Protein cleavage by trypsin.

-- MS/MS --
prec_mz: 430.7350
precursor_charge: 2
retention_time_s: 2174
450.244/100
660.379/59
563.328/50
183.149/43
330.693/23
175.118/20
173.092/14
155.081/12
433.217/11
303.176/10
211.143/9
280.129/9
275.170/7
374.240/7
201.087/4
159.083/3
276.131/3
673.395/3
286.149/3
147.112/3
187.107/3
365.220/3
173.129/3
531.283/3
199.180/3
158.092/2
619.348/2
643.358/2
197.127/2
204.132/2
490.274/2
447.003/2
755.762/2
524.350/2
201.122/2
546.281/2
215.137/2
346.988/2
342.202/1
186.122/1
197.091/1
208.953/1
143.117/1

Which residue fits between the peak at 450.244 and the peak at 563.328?
A gap of 113.084 fits leucine or isoleucine (L/I), residue mass 113.084.

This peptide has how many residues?
The peptide has 7 residues.

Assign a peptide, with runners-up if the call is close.
EAPIFQR
Estimated probability: 0.99
Lower-ranked matches: nothing close

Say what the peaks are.
m/z 175.118: y1
m/z 303.176: y2
m/z 450.244: y3
m/z 563.328: y4
m/z 660.379: y5
m/z 330.693: y5++
m/z 201.087: b2
m/z 158.092: y1-NH3
m/z 286.149: y2-NH3
m/z 433.217: y3-NH3
m/z 643.358: y5-NH3
m/z 280.129: b3-H2O
m/z 173.092: a2
m/z 183.149: int(PI-CO)
m/z 211.143: int(PI)
m/z 276.131: int(FQ)

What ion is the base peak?
Assignment for m/z 450.244: y3, i.e. the last 3 residues (FQR), charge 1+.

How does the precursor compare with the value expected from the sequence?
From the calculated m/z, 430.7349, an error of +0.3 ppm follows.